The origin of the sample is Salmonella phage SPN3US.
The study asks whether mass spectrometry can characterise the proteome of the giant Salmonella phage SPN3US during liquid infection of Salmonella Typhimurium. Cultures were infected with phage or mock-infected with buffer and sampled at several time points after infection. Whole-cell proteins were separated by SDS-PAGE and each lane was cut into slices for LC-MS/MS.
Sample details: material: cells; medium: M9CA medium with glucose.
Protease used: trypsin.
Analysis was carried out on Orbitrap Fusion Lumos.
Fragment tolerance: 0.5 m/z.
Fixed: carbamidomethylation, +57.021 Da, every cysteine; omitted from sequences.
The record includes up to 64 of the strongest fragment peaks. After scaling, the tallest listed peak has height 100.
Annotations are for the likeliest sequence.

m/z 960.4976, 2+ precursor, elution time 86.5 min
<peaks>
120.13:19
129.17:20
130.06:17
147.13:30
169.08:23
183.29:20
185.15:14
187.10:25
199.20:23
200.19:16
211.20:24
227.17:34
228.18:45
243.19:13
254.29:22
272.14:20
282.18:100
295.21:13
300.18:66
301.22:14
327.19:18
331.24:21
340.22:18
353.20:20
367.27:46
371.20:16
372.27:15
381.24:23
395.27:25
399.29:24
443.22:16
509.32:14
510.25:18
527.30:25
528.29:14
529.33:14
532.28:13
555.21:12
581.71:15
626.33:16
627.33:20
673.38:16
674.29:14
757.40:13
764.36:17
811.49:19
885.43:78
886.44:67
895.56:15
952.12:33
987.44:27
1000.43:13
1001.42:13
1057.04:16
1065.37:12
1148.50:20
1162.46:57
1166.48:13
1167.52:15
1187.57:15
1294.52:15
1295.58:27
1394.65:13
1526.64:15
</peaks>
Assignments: 120.13 [imm F] | 129.17 [y1-18] | 147.13 [y1] | 169.08 [b2-18] | 187.10 [b2] | 243.19 [y2-17] | 272.14 [a3] | 282.18 [b3-18] | 300.18 [b3] | 331.24 [y3] | 371.20 [a4] | 381.24 [b4-18] | 399.29 [b4] | 443.22 [y8^2] | 509.32 [b5-18] | 510.25 [b5-17] | 527.30 [b5] | 626.33 [b6] | 673.38 [y6] | 885.43 [y8] | 1000.43 [y9] | 1294.52 [y11]
Peptide: EGIVQVFFDPDRADALK
Probability correct: 99%
Elemental formula: C87H134N22O27
Calculated mass: 1918.9789 Da
Error: +0.9 ppm
Backbone bonds with an ion: 10 of 16